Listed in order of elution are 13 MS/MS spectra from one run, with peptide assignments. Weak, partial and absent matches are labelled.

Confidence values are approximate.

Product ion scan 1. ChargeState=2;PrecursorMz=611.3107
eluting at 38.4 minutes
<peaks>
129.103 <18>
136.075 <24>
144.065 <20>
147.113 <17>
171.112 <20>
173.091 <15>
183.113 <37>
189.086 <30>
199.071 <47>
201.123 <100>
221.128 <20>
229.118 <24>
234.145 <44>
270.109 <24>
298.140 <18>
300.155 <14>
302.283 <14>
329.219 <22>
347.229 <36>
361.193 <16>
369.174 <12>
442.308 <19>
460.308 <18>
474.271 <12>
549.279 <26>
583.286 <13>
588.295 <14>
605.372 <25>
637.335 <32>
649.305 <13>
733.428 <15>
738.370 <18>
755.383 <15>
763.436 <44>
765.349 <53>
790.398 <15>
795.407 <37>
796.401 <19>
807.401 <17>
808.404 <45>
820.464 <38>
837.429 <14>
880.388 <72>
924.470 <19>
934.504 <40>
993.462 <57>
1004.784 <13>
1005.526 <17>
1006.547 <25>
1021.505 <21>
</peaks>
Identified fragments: 147.113 [y1], 234.145 [y2], 347.229 [y3], 733.428 [y6], 820.464 [y7], 934.504 [y8], 129.103 [y1-H2O], 329.219 [y3-H2O], 199.071 [b2-H2O], 270.109 [b3-H2O], 189.086 [a2]
ID: DTANSC[Carbamidomethyl]LIISK [0.99]

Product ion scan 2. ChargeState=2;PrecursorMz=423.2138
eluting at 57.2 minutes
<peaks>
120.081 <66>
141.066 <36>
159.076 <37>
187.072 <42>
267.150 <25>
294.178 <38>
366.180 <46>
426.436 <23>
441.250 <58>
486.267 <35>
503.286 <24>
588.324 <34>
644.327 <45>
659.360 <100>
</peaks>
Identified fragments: 294.178 [y2], 441.250 [y3], 588.324 [y4], 659.360 [y5], 187.072 [b2], 159.076 [a2], 366.180 [int(AFF)], 120.081 [Imm-F]
ID: GEAFFFK [0.99]

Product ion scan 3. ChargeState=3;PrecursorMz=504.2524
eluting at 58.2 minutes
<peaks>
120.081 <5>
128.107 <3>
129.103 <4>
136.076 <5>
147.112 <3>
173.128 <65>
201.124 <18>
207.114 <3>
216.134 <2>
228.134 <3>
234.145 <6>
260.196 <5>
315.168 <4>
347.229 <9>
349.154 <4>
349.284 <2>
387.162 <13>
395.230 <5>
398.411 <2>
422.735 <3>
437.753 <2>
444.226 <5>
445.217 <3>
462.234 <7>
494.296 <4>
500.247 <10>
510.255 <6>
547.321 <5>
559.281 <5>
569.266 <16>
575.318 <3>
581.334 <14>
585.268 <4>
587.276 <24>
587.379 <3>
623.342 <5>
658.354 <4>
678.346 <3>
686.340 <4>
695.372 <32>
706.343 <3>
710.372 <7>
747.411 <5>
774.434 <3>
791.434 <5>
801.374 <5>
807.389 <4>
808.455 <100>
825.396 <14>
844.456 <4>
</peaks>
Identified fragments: 147.112 [y1], 395.230 [y3], 510.255 [y4], 623.342 [y5], 710.372 [y6], 825.396 [y7], 387.162 [b3], 500.247 [b4], 587.276 [b5], 686.340 [b6], 801.374 [b7], 129.103 [y1-H2O], 807.389 [y7-H2O], 569.266 [b5-H2O], 559.281 [a5], 658.354 [a6], 120.081 [Imm-F]
ID: RDDISVDSLDFTK [0.99]

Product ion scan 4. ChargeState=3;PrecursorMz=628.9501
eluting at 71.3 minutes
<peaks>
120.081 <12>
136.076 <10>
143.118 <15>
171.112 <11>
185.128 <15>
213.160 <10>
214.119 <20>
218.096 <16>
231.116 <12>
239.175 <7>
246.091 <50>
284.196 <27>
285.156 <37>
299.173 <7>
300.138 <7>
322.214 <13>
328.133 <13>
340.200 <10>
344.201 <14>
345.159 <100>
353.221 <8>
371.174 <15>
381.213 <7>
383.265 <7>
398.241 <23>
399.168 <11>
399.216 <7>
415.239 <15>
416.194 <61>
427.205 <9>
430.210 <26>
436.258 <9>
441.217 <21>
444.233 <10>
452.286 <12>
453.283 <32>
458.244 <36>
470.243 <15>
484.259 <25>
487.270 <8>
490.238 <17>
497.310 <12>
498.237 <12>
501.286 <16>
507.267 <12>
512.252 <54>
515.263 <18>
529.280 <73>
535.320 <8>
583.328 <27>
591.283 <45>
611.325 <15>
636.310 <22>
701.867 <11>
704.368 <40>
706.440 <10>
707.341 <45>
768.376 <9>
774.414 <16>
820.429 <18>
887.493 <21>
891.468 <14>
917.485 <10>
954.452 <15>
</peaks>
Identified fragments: 490.238 [y4], 591.283 [y5], 704.368 [y6], 917.485 [y9], 120.081 [Imm-F], 136.076 [Imm-Y]
ID: SDGEGPYDFGGVLTNSNR [0.60]

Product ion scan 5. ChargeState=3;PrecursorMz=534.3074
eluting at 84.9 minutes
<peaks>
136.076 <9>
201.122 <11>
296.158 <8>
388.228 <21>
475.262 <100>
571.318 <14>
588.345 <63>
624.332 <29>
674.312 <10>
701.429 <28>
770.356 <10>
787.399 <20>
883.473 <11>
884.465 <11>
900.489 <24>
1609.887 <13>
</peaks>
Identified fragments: 388.228 [y4], 475.262 [y5], 588.345 [y6], 701.429 [y7], 624.332 [b6], 787.399 [b7], 900.489 [b8], 571.318 [y6-NH3], 201.122 [int(LS)], 674.312 [int(PVANEY)], 136.076 [Imm-Y]
ID: LPVANEYLLLSGGVR [0.90]

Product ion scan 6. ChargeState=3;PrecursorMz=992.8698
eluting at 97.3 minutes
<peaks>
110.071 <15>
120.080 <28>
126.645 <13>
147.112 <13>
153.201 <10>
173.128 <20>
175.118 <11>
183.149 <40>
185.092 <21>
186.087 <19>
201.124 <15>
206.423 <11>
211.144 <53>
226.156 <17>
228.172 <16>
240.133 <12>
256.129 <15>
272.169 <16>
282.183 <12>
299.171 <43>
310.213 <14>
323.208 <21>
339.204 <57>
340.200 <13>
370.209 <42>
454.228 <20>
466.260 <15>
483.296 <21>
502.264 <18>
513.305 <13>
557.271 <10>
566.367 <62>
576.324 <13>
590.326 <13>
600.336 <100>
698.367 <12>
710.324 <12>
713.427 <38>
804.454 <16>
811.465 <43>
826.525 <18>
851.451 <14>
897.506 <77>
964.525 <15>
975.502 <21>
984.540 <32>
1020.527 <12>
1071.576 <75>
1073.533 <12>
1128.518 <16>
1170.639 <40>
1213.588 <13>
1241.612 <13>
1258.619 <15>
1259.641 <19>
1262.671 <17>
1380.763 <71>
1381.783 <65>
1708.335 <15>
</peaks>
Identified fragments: 147.112 [y1], 600.336 [y6], 713.427 [y7], 897.506 [y9], 984.540 [y10], 1071.576 [y11], 1170.639 [y12], 1380.763 [y14], 186.087 [b2], 299.171 [b3], 370.209 [b4], 483.296 [b5], 811.465 [b8], 1258.619 [b13], 466.260 [b5-NH3], 1241.612 [b13-NH3], 173.128 [int(IS-CO)], 183.149 [int(PL-CO)], 185.092 [int(SP)], 201.124 [int(IS)], 211.144 [int(PL)], 240.133 [int(PAA)], 282.183 [int(APL)], 310.213 [int(PLV)], 339.204 [int(PLQ)], 454.228 [int(PAAVD)]
ID: NAIAITNISSSDAPLQPLVSSPSLPAAVDK [0.90]

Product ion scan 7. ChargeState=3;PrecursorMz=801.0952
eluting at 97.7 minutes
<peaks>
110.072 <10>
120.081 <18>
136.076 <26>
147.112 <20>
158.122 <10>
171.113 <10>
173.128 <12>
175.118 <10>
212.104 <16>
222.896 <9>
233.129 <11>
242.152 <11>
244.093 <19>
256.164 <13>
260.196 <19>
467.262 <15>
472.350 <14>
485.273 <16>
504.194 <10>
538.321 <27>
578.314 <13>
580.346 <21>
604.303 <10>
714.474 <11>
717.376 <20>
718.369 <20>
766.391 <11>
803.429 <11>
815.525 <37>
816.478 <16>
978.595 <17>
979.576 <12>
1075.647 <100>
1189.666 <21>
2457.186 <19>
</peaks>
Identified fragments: 147.112 [y1], 260.196 [y2], 472.350 [y4], 714.474 [y6], 815.525 [y7], 978.595 [y8], 1075.647 [y9], 538.321 [y9^2+], 1189.666 [y10], 256.164 [b3], 485.273 [b5], 467.262 [b5-H2O], 580.346 [b6-H2O], 171.113 [int(IG)], 212.104 [int(NP)], 242.152 [int(LQ)], 244.093 [int(DQ)], 717.376 [int(PYTELL)], 136.076 [Imm-Y]
ID: AALQTIGEDQGQNPYTELLVLK [0.90]

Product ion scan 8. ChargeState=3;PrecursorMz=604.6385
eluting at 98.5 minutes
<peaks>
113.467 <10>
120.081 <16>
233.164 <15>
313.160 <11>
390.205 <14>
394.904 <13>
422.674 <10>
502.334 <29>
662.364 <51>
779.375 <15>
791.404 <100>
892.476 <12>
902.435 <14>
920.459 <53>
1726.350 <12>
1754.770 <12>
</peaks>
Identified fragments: 502.334 [y4], 662.364 [y5], 791.404 [y6], 920.459 [y7], 390.205 [b3], 779.375 [b7], 902.435 [y7-H2O], 233.164 [a2], 120.081 [Imm-F]
ID: LFEAFGNIEEC[Carbamidomethyl]TILR [0.90]

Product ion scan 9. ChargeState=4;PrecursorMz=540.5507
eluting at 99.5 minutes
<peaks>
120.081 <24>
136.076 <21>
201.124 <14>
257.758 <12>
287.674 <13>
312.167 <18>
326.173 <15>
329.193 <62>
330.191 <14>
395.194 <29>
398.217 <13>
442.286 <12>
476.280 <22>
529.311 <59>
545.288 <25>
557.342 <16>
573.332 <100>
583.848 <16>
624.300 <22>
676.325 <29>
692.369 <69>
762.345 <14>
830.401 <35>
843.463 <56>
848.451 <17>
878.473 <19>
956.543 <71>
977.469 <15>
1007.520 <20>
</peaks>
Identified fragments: 329.193 [y3], 442.286 [y4], 529.311 [y5], 692.369 [y6], 878.473 [y8], 1007.520 [y9], 843.463 [b7], 956.543 [b8], 312.167 [y3-NH3], 545.288 [y10-NH3^2+], 201.124 [a2], 326.173 [int(PVE)], 120.081 [Imm-F], 136.076 [Imm-Y]
ID: DLEKPFLLPVESVYSIPGR [0.90]

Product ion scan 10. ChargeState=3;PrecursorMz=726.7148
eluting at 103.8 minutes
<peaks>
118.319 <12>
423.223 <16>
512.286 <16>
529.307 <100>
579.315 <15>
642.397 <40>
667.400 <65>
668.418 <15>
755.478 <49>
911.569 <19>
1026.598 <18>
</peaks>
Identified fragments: 529.307 [y5], 642.397 [y6], 755.478 [y7], 911.569 [y9], 1026.598 [y10], 667.400 [y13^2+], 512.286 [y5-NH3], 423.223 [int(PPLD)], 579.315 [int(PPLDGV)]
ID: DGEEELATPPLDGVILPGVTR [0.90]

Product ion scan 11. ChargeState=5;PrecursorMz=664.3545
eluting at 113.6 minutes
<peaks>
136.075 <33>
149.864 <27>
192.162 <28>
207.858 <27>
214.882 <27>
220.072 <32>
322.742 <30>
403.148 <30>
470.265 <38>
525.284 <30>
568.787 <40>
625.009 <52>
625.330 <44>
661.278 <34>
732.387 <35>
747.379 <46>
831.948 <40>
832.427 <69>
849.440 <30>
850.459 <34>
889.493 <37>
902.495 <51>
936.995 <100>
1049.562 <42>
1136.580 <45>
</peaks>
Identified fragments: 849.440 [y7], 1049.562 [y9], 525.284 [y9^2+], 1136.580 [y10], 568.787 [y10^2+], 625.330 [y11^2+], 936.995 [y17^2+], 625.009 [y17^3+], 470.265 [b5], 732.387 [b7], 403.148 [int(ADDT)], 136.075 [Imm-Y]
ID: AADVLVYLADDTVVPLAVENLSSISAHELHR [0.60]

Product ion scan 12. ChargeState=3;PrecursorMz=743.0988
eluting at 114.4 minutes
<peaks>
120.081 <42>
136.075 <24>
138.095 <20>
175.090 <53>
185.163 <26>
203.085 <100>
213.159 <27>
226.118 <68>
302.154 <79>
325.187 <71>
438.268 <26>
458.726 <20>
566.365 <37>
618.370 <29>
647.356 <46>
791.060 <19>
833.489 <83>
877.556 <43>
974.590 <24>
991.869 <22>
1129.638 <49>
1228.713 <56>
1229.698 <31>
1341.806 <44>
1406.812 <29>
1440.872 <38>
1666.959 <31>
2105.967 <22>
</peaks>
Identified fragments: 877.556 [y7], 1129.638 [y9], 1228.713 [y10], 1341.806 [y11], 1440.872 [y12], 833.489 [y14^2+], 203.085 [b2], 302.154 [b3], 175.090 [a2], 185.163 [int(VL-CO)], 213.159 [int(VL)], 226.118 [int(PQ)], 325.187 [int(PQV)], 618.370 [int(PFLFL)], 120.081 [Imm-F]
ID: MAVLFPQVIVDHPFLFLIK [0.90]

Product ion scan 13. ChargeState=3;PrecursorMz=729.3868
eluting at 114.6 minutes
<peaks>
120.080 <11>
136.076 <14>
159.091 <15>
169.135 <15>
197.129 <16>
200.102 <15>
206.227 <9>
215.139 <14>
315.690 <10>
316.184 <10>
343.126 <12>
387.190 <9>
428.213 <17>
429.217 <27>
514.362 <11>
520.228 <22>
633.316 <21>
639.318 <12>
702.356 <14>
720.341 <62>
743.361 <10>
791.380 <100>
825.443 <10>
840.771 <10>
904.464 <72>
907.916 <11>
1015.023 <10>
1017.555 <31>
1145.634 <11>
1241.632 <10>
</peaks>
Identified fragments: 520.228 [y4], 633.316 [y5], 720.341 [y6], 791.380 [y7], 904.464 [y8], 1017.555 [y9], 429.217 [b3], 743.361 [b6], 387.190 [y7-H2O^2+], 639.318 [b5-NH3], 215.139 [a2], 200.102 [int(QA)], 159.091 [Imm-W]
ID: ELWVQSVQAQILASLQGC[Carbamidomethyl]R [0.90]

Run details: Sample source (organism): Rattus norvegicus. The enzyme used for digestion was trypsin. Recorded with HCD fragmentation (instrument: Orbitrap Exploris 480).